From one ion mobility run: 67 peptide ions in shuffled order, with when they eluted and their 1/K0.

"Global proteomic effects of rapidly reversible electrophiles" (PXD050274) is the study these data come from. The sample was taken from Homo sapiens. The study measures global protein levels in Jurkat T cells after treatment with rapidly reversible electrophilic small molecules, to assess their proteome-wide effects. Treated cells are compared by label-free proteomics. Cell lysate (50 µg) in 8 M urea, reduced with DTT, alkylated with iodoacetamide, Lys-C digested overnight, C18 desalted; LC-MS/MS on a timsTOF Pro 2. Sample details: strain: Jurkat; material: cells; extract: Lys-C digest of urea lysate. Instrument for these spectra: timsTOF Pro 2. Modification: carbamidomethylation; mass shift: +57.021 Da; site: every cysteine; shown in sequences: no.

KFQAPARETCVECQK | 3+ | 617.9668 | 18.1 min | 0.816
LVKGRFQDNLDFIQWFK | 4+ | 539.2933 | 42.6 min | 0.793
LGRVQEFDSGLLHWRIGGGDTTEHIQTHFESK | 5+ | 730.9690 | 34.6 min | 0.982
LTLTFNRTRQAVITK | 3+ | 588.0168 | 27.3 min | 0.854
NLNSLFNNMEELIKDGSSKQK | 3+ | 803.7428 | 44.4 min | 1.018
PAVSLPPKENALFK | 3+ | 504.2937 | 31.2 min | 0.846
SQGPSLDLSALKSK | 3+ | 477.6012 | 30.0 min | 0.778
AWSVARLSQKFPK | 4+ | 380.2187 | 29.1 min | 0.710
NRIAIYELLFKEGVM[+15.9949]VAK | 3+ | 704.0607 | 41.4 min | 0.950
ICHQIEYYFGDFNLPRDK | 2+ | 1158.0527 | 36.9 min | 1.266
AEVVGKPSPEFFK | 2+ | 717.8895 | 28.4 min | 1.010
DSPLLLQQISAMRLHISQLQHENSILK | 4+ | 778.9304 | 44.6 min | 0.956
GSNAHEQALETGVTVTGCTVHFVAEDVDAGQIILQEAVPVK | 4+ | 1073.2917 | 49.0 min | 1.222
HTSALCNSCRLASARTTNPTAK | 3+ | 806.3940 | 18.7 min | 0.992
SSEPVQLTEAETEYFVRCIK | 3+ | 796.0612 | 41.3 min | 0.978
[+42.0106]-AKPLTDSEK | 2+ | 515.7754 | 18.4 min | 0.848
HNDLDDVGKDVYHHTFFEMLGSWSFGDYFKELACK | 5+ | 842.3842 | 49.9 min | 1.051
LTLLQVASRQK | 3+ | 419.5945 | 29.6 min | 0.737
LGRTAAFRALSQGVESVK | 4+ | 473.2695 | 29.1 min | 0.820
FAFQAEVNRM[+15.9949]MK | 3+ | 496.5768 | 28.4 min | 0.775
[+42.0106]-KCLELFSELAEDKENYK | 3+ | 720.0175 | 40.4 min | 0.913
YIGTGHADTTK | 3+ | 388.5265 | 14.2 min | 0.724
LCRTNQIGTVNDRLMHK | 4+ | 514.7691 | 21.7 min | 0.824
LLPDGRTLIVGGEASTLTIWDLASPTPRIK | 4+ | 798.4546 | 46.7 min | 1.005
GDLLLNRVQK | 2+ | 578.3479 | 25.0 min | 0.907
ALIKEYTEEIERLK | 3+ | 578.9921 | 33.2 min | 0.846
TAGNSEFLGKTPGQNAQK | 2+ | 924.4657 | 21.4 min | 1.129
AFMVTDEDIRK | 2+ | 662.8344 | 26.7 min | 0.941
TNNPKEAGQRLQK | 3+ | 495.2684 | 12.8 min | 0.764
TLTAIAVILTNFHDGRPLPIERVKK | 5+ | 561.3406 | 42.3 min | 0.860
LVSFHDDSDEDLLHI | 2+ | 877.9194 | 38.9 min | 1.078
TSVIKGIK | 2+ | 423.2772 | 19.0 min | 0.781
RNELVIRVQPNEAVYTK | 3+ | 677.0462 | 27.7 min | 0.908
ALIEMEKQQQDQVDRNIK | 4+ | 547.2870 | 25.3 min | 0.816
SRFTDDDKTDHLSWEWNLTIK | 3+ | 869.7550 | 36.4 min | 0.967
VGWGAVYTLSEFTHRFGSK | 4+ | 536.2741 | 41.9 min | 0.779
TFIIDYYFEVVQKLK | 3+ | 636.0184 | 51.5 min | 0.882
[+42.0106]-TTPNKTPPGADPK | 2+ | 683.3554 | 17.5 min | 0.928
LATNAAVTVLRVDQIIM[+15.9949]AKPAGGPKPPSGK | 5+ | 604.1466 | 36.1 min | 0.934
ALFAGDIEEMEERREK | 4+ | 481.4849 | 30.9 min | 0.731
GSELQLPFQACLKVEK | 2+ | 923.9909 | 37.7 min | 1.190
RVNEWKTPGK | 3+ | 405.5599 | 16.4 min | 0.745
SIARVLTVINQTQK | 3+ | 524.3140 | 31.5 min | 0.766
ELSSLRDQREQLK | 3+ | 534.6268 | 20.0 min | 0.799
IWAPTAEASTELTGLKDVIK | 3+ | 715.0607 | 41.1 min | 0.988
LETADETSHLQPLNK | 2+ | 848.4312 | 24.4 min | 1.093
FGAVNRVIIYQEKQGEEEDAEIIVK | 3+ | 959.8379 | 33.3 min | 1.028
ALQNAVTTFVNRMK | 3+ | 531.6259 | 36.5 min | 0.818
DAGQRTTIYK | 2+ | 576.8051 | 16.7 min | 0.854
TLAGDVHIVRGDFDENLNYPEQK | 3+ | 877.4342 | 32.7 min | 0.986
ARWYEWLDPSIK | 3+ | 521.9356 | 39.4 min | 0.787
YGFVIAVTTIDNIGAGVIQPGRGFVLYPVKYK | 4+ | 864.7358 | 49.7 min | 1.078
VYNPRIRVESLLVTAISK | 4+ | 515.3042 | 37.8 min | 0.753
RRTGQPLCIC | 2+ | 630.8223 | 21.9 min | 0.906
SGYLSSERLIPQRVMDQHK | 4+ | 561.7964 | 28.1 min | 0.838
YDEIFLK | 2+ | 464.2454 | 32.3 min | 0.791
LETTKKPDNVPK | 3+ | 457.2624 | 14.5 min | 0.750
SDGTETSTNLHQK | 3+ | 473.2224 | 13.4 min | 0.748
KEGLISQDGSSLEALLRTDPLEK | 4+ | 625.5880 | 40.8 min | 0.881
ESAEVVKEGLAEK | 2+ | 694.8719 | 27.7 min | 0.993
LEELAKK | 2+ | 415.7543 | 15.9 min | 0.778
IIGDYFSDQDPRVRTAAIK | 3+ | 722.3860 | 30.4 min | 0.941
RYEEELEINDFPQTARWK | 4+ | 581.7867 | 33.1 min | 0.820
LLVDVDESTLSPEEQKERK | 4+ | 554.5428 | 28.8 min | 0.823
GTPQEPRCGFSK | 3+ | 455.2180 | 17.8 min | 0.731
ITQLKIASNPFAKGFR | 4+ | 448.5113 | 31.2 min | 0.713
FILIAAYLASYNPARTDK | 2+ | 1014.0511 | 46.0 min | 1.246